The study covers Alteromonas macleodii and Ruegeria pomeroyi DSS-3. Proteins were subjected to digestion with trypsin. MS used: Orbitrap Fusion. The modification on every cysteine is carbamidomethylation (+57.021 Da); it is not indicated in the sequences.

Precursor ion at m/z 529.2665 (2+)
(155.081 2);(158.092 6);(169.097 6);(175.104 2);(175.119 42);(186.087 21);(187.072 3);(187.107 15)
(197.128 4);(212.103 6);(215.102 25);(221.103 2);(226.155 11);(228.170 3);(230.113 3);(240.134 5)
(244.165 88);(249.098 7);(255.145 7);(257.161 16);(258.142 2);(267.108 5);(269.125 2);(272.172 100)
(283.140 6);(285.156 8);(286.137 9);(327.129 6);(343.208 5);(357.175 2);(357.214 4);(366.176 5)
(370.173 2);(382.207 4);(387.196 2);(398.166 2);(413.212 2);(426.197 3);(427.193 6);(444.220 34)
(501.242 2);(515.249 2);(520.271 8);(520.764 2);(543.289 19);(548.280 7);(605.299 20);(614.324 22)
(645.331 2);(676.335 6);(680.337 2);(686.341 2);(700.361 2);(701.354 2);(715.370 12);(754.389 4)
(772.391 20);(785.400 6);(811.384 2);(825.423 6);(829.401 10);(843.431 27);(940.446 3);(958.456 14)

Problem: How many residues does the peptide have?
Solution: 11 amino acid residues.

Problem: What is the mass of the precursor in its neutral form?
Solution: Subtract 1.00728 from the m/z and multiply the result by 2: 1056.518 Da.

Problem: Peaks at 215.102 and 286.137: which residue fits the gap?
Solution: Gap 71.035: alanine (A), residue mass 71.037.

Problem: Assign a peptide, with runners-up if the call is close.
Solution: VDAGTAVGPDR (confident)

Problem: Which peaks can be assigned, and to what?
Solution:
175.119 y1
387.196 y3
444.220 y4
543.289 y5
715.370 y7
772.391 y8
843.431 y9
958.456 y10
215.102 b2
286.137 b3
515.249 b6
614.324 b7
158.092 y1-NH3
370.173 y3-NH3
427.193 y4-NH3
754.389 y8-H2O
825.423 y9-H2O
413.212 y9-H2O++
940.446 y10-H2O
426.197 b5-H2O
187.107 a2
258.142 a3
520.271 parent-H2O++
520.764 parent-NH3++
155.081 internal GP
187.072 internal DA
212.103 internal AGT-H2O
230.113 internal AGT

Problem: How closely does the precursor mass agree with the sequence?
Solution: Expected m/z 529.2673; deviation -1.5 ppm.

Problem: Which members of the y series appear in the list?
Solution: y1, y3, y4, y5, y7, y8, y9 and y10.